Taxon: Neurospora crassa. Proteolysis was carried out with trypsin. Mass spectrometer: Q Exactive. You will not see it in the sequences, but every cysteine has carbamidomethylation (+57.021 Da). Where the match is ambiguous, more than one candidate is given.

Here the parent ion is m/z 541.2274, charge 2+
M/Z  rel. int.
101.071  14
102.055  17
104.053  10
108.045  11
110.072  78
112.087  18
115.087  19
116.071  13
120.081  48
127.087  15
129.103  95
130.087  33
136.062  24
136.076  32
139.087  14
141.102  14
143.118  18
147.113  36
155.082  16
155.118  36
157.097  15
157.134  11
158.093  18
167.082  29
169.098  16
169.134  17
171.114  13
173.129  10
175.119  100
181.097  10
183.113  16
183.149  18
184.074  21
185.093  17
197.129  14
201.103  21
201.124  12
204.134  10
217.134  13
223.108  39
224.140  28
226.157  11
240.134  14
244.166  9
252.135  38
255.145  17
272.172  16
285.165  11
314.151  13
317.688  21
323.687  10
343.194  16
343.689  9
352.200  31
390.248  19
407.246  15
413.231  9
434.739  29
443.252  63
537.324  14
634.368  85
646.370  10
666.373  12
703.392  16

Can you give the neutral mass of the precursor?
1080.440 Da, the result of (m/z minus 1.00728) times 2.

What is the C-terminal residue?
It is arginine (R).

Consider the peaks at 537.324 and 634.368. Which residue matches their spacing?
The gap equals 97.044 and corresponds to proline (P), which has a residue mass of 97.053.

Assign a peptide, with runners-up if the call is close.
1. S(+79.97)LS(+79.97)PFSKR (99%)

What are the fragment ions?
mz,ion
175.119,y1
634.368,y5
120.081,immonium F
352.200,y6-H3PO4++
317.688,y5++
390.248,y3
112.087,immonium R-NH3
158.093,y1-NH3
703.392,y6-H3PO4
183.113,b2-H3PO4
537.324,y4

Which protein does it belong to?
Zinc knuckle-domain-containing protein (NCU01017, Q1K8D2), residues 278 to 285.

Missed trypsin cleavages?
1, on the C-terminal side of K7.

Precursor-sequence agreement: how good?
m/z (calc) = 541.2276; error = -0.4 ppm.